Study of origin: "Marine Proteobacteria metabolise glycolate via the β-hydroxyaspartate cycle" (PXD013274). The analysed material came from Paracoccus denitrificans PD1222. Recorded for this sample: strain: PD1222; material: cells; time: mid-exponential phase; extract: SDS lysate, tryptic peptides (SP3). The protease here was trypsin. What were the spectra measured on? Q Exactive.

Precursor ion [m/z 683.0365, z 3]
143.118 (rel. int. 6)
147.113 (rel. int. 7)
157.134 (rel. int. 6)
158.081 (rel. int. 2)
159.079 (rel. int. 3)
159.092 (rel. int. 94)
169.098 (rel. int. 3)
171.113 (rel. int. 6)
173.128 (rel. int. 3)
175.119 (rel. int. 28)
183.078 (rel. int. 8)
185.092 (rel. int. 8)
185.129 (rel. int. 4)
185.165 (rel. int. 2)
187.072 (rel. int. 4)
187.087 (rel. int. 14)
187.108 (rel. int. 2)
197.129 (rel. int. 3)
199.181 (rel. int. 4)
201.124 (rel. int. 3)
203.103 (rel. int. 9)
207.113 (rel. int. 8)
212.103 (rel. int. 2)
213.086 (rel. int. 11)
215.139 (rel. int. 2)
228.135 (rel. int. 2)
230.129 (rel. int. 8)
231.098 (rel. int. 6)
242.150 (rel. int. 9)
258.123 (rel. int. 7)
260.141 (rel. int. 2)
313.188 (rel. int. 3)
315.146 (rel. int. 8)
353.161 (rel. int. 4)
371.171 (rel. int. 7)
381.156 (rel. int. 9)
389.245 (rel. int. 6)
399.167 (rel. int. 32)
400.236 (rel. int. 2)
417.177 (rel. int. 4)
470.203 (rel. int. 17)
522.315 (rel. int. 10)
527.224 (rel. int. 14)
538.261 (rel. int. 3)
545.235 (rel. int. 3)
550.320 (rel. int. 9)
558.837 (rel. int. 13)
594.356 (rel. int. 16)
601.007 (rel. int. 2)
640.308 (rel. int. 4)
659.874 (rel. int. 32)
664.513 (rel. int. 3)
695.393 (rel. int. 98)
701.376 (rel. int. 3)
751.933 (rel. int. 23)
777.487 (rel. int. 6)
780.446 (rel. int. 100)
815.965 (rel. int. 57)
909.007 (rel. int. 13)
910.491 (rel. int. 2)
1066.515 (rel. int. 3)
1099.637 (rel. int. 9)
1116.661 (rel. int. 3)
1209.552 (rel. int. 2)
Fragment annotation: 143.118 is internal GI-28 | 157.134 is internal IA-28 | 159.092 is Imm-W | 169.098 is internal AP | 171.113 is internal GI | 175.119 is y1 | 185.129 is internal IA | 203.103 is a2 | 213.086 is b2-18 | 230.129 is internal WA-28 | 231.098 is b2 | 242.150 is internal AGI | 258.123 is internal WA | 313.188 is internal AGIA | 315.146 is internal WAG | 389.245 is y6^2 | 399.167 is b3-18 | 417.177 is b3 | 470.203 is b4-18 | 522.315 is y4 | 527.224 is b5-18 | 545.235 is b5 | 550.320 is y9-17^2 | 558.837 is y9^2 | 594.356 is y10^2 | 640.308 is b6-18 | 659.874 is y11^2 | 695.393 is y12^2 | 751.933 is y13^2 | 777.487 is y6 | 780.446 is y14^2 | 815.965 is y15^2 | 909.007 is y16^2 | 1099.637 is y9-17 | 1116.661 is y9
Best hit: ETWAGIAMAPLEVRPHIR [0.99]
Elemental formula: C92H147N27O24S
Mass error: +2.1 ppm
Share of listed intensity explained: 85%
Bond coverage: 11 of 17
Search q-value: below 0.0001
Source protein: Putative phosphohistidine phosphatase, SixA (Pden_0881, A1B0E8)
Measured neutral mass: 2046.088 Da
Order not shown by the fragments: E1-T2, P10-E12, V13-R14, P15-I17